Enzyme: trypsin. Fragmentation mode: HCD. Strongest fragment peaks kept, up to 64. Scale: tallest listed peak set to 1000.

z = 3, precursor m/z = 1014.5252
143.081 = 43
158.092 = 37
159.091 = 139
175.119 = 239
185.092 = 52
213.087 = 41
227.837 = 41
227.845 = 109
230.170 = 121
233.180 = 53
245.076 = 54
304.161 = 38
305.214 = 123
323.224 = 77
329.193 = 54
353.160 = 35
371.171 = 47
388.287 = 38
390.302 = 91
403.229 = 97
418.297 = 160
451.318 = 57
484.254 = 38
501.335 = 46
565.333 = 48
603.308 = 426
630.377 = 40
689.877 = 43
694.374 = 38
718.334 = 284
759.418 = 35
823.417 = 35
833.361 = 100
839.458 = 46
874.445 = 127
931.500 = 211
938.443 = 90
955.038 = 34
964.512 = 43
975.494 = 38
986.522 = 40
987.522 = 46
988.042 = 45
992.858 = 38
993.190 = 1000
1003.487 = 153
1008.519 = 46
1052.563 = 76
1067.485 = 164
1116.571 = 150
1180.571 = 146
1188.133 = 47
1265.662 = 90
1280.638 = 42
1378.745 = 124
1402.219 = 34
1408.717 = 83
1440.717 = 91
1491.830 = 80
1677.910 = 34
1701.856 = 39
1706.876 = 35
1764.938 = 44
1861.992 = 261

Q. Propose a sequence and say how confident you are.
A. [+304.2071]-LM[+15.9949]EEDELPSWIIK[+304.2071]DDAEVER
Assignment confidence: firm, 99%

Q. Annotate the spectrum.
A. 175.119 (y1+); 304.161 (y2+); 403.229 (y3+); 603.308 (y5+); 718.334 (y6+); 833.361 (y7+); 1265.662 (y8+); 1378.745 (y9+); 689.877 (y9++); 1491.830 (y10+); 1677.910 (y11+); 839.458 (y11++); 1764.938 (y12+); 1861.992 (y13+); 931.500 (y13++); 988.042 (y14++); 1052.563 (y15++); 418.297 (b1+); 565.333 (b2+); 694.374 (b3+); 823.417 (b4+); 938.443 (b5+); 1067.485 (b6+); 1180.571 (b7+); 158.092 (y1-NH3+); 501.335 (b2-CH4SO+); 630.377 (b3-CH4SO+); 759.418 (b4-CH4SO+); 874.445 (b5-CH4SO+); 1003.487 (b6-CH4SO+); 1116.571 (b7-CH4SO+); 390.302 (a1+); 993.190 (precursor-CH4SO+++); 1008.519 (precursor-H2O+++); 185.092 (internal-PS); 245.076 (internal-ED); 353.160 (internal-PSW-H2O); 371.171 (internal-PSW); 484.254 (internal-LPSW); 159.091 (imm(W)); 305.214 (whole tag)

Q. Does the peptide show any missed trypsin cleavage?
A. 1, after K13.